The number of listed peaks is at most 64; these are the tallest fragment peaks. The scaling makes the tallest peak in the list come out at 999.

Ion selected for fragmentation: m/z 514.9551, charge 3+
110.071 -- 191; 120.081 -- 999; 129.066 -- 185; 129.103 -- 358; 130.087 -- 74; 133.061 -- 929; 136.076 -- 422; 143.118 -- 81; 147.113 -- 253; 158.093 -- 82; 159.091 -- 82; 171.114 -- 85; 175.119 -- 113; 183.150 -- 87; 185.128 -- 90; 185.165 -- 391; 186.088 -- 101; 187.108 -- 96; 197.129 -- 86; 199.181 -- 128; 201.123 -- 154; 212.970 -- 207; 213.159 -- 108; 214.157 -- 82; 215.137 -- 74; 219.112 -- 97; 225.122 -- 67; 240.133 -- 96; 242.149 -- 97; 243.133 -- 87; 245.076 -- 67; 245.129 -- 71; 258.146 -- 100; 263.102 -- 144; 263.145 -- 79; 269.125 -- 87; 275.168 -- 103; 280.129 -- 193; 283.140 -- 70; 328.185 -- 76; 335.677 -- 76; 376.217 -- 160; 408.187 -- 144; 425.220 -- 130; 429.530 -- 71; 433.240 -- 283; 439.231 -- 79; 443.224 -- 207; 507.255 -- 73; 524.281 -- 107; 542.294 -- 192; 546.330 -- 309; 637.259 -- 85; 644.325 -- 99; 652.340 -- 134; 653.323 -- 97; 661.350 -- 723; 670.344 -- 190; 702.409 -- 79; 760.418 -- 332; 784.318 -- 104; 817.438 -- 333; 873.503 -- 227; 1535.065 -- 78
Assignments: y1 +K (147.113); y2 +Q (275.168); y3 +T (376.217); y4 +G (433.240); y5 +I (546.330); y6 +D (661.350); y7 +V (760.418); y8 +L (873.503); b2 +QL (242.149); b5 +GGS (443.224); b6 +V (542.294); b7 +Q (670.344); y1-H2O (129.103); y1-NH3 (130.087); y2-NH3 (258.146); y6-NH3 (644.325); b2-NH3 (225.122); b5-H2O (425.220); b6-H2O (524.281); b7-H2O (652.340); b7-NH3 (653.323); a2 (214.157); internal-LVD (328.185)
Potential peptides:
  QLGGSVQLVDIGTQK 0.99
Mods: none | Calculated mass: 1541.8413 Da | Source protein: Cytosolic non-specific dipeptidase (CNDP2, Q3ZC84) | Position in protein: 54-68

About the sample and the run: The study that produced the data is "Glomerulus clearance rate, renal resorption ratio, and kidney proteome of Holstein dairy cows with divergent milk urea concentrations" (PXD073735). The sample was taken from Bos taurus. Experimental condition: strain: German Holstein; material: kidney cortex and medulla; medium: total mixed ration, 15% crude protein. The protease used was trypsin. What were the spectra measured on? Q Exactive HF.